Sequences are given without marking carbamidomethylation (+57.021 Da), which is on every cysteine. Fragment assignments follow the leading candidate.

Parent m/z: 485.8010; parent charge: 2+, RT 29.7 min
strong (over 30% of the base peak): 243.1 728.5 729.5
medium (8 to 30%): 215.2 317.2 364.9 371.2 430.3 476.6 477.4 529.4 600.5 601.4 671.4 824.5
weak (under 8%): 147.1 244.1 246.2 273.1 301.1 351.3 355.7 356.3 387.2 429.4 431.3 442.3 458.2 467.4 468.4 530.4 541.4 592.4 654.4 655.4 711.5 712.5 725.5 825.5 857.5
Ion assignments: y1 (147.1); y2 (246.2); y3 (317.2); y4 (430.3); y5 (529.4); y6 (600.5); y7 (728.5); y7^2+ (364.9); y8 (857.5); y8^2+ (429.4); b2 (243.1); b3 (371.2); b4 (442.3); b5 (541.4); b6 (654.4); b7 (725.5); b8 (824.5); y7-NH3 (711.5); a2 (215.2); p-H2O^2+ (476.6); y4 iso1 (431.3); y5 iso1 (530.4); y6 iso1 (601.4); b6 iso1 (655.4); y7-NH3 iso1 (712.5); y7 iso1 (729.5); b8 iso1 (825.5)
ID: LEQAVLAVK - 0.99
Precursor mass error: +1.6 ppm; Bonds covered: 8 of 8; Order not fixed by the main ion series: none

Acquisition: Sample details: run type: standard; material: synthetic tryptic peptide pool. The fragmentation method was CID, and the measurements were made on Orbitrap Fusion ETD. MS2 resolution: low (0.5 m/z tolerance). No biological sample was used; the peptides were synthesised.